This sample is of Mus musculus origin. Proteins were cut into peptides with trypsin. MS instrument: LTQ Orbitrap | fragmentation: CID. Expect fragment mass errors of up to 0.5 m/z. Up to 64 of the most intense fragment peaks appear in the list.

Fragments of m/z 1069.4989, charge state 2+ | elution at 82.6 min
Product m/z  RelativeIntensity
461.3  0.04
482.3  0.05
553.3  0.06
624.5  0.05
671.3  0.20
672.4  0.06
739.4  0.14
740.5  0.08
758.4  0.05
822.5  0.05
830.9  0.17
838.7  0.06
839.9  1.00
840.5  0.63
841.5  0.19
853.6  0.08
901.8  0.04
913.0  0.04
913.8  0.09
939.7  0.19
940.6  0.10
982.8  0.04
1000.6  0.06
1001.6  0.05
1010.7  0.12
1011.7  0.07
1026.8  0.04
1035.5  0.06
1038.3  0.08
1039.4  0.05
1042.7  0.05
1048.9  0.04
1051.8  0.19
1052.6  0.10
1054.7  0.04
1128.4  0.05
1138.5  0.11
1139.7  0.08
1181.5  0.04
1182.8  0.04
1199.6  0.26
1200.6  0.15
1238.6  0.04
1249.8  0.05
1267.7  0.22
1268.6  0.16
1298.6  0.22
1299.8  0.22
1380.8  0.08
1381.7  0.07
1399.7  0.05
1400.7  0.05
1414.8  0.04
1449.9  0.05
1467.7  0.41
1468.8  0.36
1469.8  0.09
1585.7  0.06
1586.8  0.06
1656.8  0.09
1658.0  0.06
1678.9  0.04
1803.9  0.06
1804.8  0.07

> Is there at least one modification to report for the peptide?
Yes, specifically cyclisation to pyroglutamate on the N-terminus and oxidation on M17.

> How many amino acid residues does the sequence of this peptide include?
It contains 20 residues.

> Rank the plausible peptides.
{"[Gln->pyro-Glu]-QDSFPISLEQAVTDAAM[Oxidation]TSK": 0.99}

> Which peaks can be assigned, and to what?
839.9 y16 2+ | 840.5 y8 | 1467.7 y14 | 1468.8 y14 iso1 | 1199.6 b11 | 1267.7 y12 | 1298.6 b12 | 1299.8 b12 iso1 | 671.3 b6 | 939.7 y9 | 841.5 y8 iso1 | 1268.6 y12 iso1 | 1200.6 b11 iso1 | 739.4 y7 | 1010.7 y10 | 1138.5 y11 | 940.6 y9 iso1 | 1656.8 b16 | 1380.8 y13 | 1139.7 y11 iso1 | 853.6 b8-H2O | 1804.8 b17 iso1 | 1011.7 y10 iso1 | 672.4 b6 iso1 | 1585.7 b15 | 1586.8 b15 iso1 | 1000.6 b9 | 553.3 y5 | 1658.0 b16 iso1 | 1803.9 b17 | 1399.7 b13 | 482.3 y4 | 624.5 y6 | 1128.4 b10 | 758.4 b7 | 822.5 y8-H2O | 1400.7 b13 iso1 | 1249.8 y12-H2O | 1449.9 y14-H2O | 1182.8 b11-NH3 | 913.0 y17 2+ | 461.3 b4

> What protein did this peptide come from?
Microtubule-associated protein 2 (Map2, P20357), residues 494 to 513.